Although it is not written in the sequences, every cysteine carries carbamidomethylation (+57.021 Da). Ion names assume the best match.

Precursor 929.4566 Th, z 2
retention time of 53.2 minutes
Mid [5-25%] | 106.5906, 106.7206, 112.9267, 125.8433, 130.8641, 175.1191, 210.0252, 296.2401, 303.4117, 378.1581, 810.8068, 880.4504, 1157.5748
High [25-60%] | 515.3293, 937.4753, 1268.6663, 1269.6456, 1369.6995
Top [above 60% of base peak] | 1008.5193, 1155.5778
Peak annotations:
175.12 y1+
515.33 y4+
880.45 y7+
937.48 y8+
1008.52 y9+
1155.58 y10+
1268.67 y11+
1369.70 y12+
Interpretation: STDGQTLFAGYSDNIIR [99%]
Monoisotopic mass: 1856.8905 Da | Share of listed intensity explained: 67% | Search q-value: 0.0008 | Specificity: one end was not made by the enzyme | Residues the ladder does not order: S1-Q5, Y11-D13, N14-I16

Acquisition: Digestion enzyme: trypsin. The measurements used Q Exactive as the mass spectrometer and HCD for fragmentation.